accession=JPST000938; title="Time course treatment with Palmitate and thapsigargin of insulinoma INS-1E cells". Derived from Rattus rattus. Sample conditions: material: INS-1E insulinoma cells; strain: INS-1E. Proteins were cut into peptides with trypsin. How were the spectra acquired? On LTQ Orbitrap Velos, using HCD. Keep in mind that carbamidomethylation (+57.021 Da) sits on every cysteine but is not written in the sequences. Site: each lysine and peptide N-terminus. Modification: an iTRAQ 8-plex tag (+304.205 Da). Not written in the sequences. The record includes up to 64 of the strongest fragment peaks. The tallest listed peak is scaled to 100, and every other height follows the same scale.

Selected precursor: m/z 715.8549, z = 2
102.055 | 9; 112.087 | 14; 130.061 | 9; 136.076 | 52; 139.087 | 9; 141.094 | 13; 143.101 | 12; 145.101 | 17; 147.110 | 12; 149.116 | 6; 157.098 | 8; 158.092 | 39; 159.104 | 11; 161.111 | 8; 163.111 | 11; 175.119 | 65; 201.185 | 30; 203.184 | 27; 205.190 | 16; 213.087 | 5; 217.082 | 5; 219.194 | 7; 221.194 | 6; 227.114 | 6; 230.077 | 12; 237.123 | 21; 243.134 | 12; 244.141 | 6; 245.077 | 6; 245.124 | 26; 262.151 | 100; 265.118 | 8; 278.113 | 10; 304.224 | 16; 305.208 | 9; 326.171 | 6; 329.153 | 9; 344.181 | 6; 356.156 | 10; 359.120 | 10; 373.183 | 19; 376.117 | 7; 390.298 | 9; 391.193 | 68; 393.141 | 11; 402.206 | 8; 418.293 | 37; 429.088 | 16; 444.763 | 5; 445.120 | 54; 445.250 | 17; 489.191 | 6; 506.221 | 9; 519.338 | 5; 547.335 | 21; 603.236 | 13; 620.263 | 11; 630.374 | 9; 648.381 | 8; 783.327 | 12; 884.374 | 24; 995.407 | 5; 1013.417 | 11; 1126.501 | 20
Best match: LETYNDESR, confident, 99%
PTMs: only the fixed ones
Calculated mass: 1429.6992 Da
Mass error: -2.8 ppm
Intensity explained: 62%
Bond coverage: 8 of 8
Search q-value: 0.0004
From protein: Replication protein A subunit (Rpa1, Q7TP21)
Location: 644-652
Fragment matches: imm E (102.055); imm R-NH3 (112.087); imm Y (136.076); y1-NH3 (158.092); y1 (175.119); int ES (217.082); int ND (230.077); int TY-CO (237.123); y2-H2O (244.141); int DE (245.077); y2-NH3 (245.124); y2 (262.151); int TY (265.118); int YN (278.113); intact tag (305.208); int NDE (359.120); y3-H2O (373.183); a1 (390.298); y3 (391.193); int YND (393.141); b1 (418.293); y4-NH3 (489.191); y4 (506.221); b2 (547.335); y5-NH3 (603.236); y5 (620.263); b3-H2O (630.374); b3 (648.381); y6 (783.327); y7 (884.374); y8-H2O (995.407); y8 (1013.417)